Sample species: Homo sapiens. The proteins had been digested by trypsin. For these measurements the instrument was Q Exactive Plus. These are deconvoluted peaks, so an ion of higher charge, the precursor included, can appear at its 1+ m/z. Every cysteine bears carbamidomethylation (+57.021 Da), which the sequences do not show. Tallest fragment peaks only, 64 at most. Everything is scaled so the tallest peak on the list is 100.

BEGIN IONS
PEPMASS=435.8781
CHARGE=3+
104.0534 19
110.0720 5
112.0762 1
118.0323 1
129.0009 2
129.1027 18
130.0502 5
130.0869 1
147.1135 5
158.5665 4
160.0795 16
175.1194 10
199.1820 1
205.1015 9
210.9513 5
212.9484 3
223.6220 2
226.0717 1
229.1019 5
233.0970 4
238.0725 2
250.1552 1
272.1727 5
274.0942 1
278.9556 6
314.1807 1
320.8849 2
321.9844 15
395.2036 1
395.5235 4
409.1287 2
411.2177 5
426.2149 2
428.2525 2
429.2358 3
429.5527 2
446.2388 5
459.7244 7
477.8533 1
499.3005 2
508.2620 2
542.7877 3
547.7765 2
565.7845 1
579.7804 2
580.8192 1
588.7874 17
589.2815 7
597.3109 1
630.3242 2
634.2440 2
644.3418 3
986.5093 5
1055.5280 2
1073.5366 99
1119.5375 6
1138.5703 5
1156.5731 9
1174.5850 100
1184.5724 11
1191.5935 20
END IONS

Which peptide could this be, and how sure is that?
MTSERAPSPSSR 99%

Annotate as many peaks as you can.
104.0534 is immonium M; 175.1194 is y_1; 205.1015 is a_2; 223.6220 is y_4++; 233.0970 is b_2; 429.2358 is y_8++; 446.2388 is y_4; 630.3242 is y_6; 986.5093 is y_9; 1055.5280 is y_10-H2O; 1073.5366 is y_10; 1156.5731 is y_11-H2O; 1174.5850 is y_11

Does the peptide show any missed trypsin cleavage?
1; cleavage was missed after R5.

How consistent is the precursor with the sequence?
Computed m/z 435.8787, giving -1.4 ppm error.